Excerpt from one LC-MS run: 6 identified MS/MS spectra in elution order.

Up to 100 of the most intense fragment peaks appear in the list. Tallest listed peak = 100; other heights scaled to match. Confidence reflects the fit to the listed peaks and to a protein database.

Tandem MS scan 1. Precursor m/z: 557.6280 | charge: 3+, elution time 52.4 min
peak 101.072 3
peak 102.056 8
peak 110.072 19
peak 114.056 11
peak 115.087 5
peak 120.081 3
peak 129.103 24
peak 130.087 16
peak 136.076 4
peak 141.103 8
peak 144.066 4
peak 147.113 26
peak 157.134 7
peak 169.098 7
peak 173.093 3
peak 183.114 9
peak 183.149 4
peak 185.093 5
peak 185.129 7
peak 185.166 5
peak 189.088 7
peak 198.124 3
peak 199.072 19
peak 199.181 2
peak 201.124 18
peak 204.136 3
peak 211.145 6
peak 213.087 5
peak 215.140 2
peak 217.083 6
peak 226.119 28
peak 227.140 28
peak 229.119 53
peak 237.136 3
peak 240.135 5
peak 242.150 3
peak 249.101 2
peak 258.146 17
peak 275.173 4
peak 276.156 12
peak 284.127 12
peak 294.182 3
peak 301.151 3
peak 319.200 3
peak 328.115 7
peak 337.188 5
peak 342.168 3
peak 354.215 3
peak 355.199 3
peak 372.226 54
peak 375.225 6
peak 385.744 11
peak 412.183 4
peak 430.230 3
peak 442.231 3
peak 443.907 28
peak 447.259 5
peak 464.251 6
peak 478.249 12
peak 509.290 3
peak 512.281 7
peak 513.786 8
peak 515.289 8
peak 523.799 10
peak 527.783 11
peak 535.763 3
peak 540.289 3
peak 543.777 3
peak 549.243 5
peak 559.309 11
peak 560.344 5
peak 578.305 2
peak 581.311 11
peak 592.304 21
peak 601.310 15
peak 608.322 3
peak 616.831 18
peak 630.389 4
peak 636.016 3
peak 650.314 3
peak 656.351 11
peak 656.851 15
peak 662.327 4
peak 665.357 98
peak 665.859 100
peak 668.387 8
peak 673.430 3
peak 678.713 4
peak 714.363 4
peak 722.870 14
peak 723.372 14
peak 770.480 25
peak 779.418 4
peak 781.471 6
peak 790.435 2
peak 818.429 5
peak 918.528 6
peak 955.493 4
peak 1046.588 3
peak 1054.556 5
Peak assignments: imm Q = 101.07; imm E = 102.06; imm H = 110.07; b1 = 114.06; y1-H2O = 129.10; y1-NH3 = 130.09; y1 = 147.11; b2 = 227.14; y2-H2O = 258.15; y2 = 276.16; internal-DPA = 284.13; b3 = 342.17; y3 = 375.23; internal-PADQ = 412.18; y11+++ = 443.91; y4 = 512.28; y8-NH3++ = 515.29; y8++ = 523.80; internal-PADQH = 549.24; y9++ = 581.31; y10-NH3++ = 608.32; y10++ = 616.83; y11-H2O++ = 656.35; y11-H2O++ iso1 = 656.85; internal-PADQHL = 662.33; y11++ = 665.36; y11++ iso1 = 665.86; y5 = 668.39; y12-NH3++ = 714.36; y12++ = 722.87; y12++ iso1 = 723.37; y13++ = 779.42; y6 = 781.47; y7 = 918.53; y8 = 1046.59
Peptide candidates:
1. (ac)-ALDPADQHLRHVEK (prob. 99%)

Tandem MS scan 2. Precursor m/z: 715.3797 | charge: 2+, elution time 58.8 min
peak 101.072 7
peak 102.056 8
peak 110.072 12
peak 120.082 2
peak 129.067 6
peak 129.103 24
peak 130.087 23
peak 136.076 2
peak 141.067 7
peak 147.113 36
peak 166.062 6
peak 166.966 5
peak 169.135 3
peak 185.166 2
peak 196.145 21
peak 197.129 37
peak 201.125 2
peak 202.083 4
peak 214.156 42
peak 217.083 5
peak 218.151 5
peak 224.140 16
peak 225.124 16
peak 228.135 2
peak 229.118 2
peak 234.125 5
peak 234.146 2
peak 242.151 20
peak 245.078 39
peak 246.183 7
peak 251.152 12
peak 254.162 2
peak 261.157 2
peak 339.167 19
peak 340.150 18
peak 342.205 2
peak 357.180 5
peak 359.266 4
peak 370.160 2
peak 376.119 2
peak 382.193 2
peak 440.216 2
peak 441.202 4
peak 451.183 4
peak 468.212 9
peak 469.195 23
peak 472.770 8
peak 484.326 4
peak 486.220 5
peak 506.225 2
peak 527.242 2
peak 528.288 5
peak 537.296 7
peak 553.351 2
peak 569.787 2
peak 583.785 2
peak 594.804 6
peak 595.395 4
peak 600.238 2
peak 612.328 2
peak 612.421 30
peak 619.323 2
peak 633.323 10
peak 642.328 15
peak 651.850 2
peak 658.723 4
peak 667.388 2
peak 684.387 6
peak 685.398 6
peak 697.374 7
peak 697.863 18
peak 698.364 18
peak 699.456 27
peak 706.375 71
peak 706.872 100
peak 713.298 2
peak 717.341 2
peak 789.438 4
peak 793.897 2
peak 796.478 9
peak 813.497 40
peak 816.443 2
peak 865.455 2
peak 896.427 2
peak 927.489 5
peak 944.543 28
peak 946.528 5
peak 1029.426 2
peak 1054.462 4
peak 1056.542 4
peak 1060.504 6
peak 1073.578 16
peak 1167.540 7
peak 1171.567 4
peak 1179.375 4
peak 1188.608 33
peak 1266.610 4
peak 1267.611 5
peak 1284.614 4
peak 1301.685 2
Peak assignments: a1 = 101.07; imm E = 102.06; y1-H2O = 129.10; y1-NH3 = 130.09; y1 = 147.11; internal-LD-CO = 201.13; internal-NS = 202.08; a2 = 214.16; internal-DE-CO = 217.08; b2-H2O = 224.14; b2-NH3 = 225.12; internal-LD = 229.12; b2 = 242.15; internal-DE = 245.08; y2 = 246.18; internal-PR = 254.16; b3-H2O = 339.17; b3-NH3 = 340.15; b3 = 357.18; y3 = 359.27; internal-DEM = 376.12; b4-H2O = 468.21; b4-NH3 = 469.20; y8++ = 472.77; b4 = 486.22; b9-H2O++ = 527.24; y9-H2O++ = 528.29; y9++ = 537.30; b10-H2O++ = 583.79; y10++ = 594.80; y5-NH3 = 595.40; b5-NH3 = 600.24; y5 = 612.42; b11-H2O++ = 633.32; b11++ = 642.33; y6 = 699.46; p-H2O++ = 706.38; p-NH3++ = 706.87; b6-H2O = 713.30; y7-NH3 = 796.48; y7 = 813.50; y8 = 944.54; b9-NH3 = 1054.46; y9-NH3 = 1056.54; y9 = 1073.58; b10-NH3 = 1167.54; y10-NH3 = 1171.57; y10 = 1188.61; b11-NH3 = 1266.61; b11-NH3 iso1 = 1267.61; y11 = 1301.69
Peptide candidates:
1. QLDEMNSPRIVK (prob. 99%)

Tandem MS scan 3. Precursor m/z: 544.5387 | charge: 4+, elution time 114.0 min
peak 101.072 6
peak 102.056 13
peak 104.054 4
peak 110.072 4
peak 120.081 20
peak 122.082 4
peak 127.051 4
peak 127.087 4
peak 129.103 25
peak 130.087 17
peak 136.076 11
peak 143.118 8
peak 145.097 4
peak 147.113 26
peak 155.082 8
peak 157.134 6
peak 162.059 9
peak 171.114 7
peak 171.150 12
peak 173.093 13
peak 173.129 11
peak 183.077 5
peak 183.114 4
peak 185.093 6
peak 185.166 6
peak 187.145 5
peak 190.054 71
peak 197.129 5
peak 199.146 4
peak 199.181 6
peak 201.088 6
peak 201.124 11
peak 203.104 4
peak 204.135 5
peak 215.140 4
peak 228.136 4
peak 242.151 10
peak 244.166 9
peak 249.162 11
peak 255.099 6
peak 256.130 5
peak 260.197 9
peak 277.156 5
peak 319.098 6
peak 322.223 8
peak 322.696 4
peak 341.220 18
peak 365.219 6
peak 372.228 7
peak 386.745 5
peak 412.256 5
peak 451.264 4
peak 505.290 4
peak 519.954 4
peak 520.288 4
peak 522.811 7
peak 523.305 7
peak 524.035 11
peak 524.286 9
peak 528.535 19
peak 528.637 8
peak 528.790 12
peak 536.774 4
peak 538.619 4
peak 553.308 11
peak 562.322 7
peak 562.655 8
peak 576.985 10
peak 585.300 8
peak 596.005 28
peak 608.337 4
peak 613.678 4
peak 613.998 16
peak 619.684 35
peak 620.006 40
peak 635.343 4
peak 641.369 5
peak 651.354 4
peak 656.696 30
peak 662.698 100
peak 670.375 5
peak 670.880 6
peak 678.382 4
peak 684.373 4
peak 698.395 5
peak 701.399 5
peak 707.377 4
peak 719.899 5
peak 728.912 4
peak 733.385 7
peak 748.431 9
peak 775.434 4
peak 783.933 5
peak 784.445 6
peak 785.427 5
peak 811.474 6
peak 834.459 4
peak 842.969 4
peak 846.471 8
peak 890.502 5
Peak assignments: imm E = 102.06; imm M = 104.05; y1-H2O = 129.10; y1-NH3 = 130.09; y1 = 147.11; a1 = 162.06; b1 = 190.05; internal-AGV = 228.14; b2-CH4SO = 255.10; b2 = 319.10; y5++ = 322.22; y6++ = 386.75; y7++ = 451.26; p-CH4SO++++ = 528.54; y14+++ = 528.64; p-CH4SO++++ iso1 = 528.79; y15+++ = 562.32; y15+++ iso1 = 562.66; y16+++ = 596.01; y17+++ = 619.68; y10-H2O++ = 641.37; y18+++ = 662.70; y11-NH3++ = 670.38; y11-NH3++ iso1 = 670.88; y15-NH3++ = 834.46
Peptide candidates:
1. (ac)-M(ox)EATTAGVGRLEEEALRRK (prob. 99%)

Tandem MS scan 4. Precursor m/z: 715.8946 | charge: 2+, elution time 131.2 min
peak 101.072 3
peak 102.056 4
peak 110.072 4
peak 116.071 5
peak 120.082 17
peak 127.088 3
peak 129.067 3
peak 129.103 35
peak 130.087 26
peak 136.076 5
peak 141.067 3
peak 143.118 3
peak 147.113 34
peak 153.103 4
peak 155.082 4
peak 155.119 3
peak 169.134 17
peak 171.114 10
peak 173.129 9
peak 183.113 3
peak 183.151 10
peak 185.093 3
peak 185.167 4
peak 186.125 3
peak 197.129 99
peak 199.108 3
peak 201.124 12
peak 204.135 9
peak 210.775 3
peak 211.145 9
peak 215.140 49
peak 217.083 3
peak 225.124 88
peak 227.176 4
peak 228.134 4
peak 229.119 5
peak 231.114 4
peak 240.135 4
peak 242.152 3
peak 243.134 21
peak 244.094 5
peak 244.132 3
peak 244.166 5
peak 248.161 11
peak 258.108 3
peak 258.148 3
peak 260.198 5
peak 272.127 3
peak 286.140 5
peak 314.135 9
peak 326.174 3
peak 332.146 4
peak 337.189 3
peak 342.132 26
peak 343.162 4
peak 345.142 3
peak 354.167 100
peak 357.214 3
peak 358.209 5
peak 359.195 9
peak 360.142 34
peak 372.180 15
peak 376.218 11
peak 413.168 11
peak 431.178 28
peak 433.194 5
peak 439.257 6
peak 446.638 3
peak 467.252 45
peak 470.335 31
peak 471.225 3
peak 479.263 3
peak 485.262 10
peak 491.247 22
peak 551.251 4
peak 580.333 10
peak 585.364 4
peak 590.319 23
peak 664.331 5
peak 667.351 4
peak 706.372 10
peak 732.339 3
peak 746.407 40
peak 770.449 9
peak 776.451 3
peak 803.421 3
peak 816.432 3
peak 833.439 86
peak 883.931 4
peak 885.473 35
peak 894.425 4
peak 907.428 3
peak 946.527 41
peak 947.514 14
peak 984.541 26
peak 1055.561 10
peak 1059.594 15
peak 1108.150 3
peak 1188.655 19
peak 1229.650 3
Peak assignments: imm Q = 101.07; imm E = 102.06; a1 = 116.07; y1-H2O = 129.10; y1-NH3 = 130.09; y1 = 147.11; internal-LS-CO = 173.13; internal-LS-H2O = 183.11; internal-LS = 201.12; a2 = 215.14; b2-H2O = 225.12; internal-LL = 227.18; internal-VE = 229.12; internal-LSG-H2O = 240.14; b2 = 243.13; internal-DQ = 244.09; internal-SGV = 244.13; y2 = 248.16; internal-LSG = 258.15; internal-VDQ = 343.16; internal-DQT = 345.14; b3-H2O = 354.17; internal-LSGV = 357.21; y3-H2O = 358.21; y3-NH3 = 359.20; b3 = 372.18; y3 = 376.22; b4-H2O = 467.25; b4 = 485.26; y4 = 491.25; b5-H2O = 580.33; y5 = 590.32; y7 = 746.41; y8 = 833.44; y9 = 946.53; b10 = 1055.56; y10 = 1059.59; y11 = 1188.66
Peptide candidates:
1. (ac)-TVELLSGVVDQTK (prob. 99%)

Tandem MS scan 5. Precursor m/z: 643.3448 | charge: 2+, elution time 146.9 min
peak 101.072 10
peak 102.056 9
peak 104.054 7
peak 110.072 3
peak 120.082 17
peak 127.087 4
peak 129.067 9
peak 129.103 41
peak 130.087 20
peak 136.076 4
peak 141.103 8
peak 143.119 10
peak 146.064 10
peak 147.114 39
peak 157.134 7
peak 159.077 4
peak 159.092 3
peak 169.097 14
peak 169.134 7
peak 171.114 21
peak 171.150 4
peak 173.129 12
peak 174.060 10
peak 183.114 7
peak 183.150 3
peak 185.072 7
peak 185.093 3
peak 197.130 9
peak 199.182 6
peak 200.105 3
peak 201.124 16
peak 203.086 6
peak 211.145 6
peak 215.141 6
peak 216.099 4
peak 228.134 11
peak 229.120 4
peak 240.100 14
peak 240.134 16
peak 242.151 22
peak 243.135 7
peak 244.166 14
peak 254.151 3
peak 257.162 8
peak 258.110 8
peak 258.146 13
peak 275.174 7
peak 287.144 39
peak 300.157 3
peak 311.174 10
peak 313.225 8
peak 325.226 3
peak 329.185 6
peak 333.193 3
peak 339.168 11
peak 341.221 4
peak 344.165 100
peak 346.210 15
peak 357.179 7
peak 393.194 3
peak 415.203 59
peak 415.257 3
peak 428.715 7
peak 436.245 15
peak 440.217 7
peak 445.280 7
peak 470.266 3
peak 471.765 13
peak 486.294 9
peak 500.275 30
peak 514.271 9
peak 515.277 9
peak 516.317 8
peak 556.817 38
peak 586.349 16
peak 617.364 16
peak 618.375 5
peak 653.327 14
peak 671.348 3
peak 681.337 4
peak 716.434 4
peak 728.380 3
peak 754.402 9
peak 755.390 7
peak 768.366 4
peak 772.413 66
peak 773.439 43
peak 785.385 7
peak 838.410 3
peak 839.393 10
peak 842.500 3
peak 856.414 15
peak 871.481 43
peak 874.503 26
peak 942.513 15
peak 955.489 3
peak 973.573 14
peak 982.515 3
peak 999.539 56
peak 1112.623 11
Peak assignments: internal-GA-CO = 101.07; imm E = 102.06; imm M = 104.05; internal-GA = 129.07; y1-H2O = 129.10; y1-NH3 = 130.09; internal-LG-CO = 143.12; a1 = 146.06; y1 = 147.11; imm W = 159.09; internal-LG = 171.11; b1 = 174.06; internal-VE-CO = 201.12; internal-GAV = 228.13; internal-VE = 229.12; internal-LGA = 242.15; b2 = 287.14; internal-AVE = 300.16; y2 = 333.19; internal-LGAV = 341.22; b3 = 344.17; internal-GAVE = 357.18; b4 = 415.20; y7++ = 436.25; y8++ = 471.77; y9++ = 500.28; b5 = 514.27; y10++ = 556.82; y4 = 586.35; y6-H2O = 754.40; y6-NH3 = 755.39; y6 = 772.41; y7 = 871.48; y8 = 942.51; y9-NH3 = 982.52; y9 = 999.54; y10 = 1112.62
Peptide candidates:
1. (ac)-MLGAVEGPRWK (prob. 99%)

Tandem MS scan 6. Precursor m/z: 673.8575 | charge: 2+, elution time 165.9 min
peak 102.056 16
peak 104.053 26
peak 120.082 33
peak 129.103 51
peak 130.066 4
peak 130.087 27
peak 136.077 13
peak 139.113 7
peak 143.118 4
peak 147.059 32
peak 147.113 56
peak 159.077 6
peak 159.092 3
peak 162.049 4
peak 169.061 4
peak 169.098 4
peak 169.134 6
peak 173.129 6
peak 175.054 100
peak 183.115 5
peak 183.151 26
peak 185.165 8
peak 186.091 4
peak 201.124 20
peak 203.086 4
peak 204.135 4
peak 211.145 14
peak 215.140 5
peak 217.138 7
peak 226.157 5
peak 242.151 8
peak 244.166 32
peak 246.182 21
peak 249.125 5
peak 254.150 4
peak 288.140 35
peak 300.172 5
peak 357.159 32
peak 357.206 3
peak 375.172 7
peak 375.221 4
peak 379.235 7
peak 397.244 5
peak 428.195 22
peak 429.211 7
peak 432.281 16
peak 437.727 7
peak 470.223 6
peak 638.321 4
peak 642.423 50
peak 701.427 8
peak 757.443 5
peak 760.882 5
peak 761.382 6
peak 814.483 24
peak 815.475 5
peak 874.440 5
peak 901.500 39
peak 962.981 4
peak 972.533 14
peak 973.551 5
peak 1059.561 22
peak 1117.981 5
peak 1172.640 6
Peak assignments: imm M = 104.05; y1-H2O = 129.10; y1-NH3 = 130.09; a1 = 147.06; y1 = 147.11; internal-SA = 159.08; internal-LS-CO = 173.13; b1 = 175.05; internal-LS-H2O = 183.12; internal-PI-CO = 183.15; internal-LS = 201.12; internal-PI = 211.15; y2 = 246.18; b2 = 288.14; b3-H2O = 357.16; b3 = 375.17; internal-PISV = 397.24; b4-H2O = 428.20; y4 = 432.28; y6 = 642.42; y7 = 757.44; y8 = 814.48; y9 = 901.50; y10 = 972.53; y11 = 1059.56; y12 = 1172.64
Peptide candidates:
1. (carb)-MLSASGDPISVVK (prob. 99%)

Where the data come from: The biological source of the sample is Homo sapiens. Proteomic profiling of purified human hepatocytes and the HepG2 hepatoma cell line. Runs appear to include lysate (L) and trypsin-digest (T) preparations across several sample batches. Peptides were generated by digestion with trypsin. Fragmented by HCD.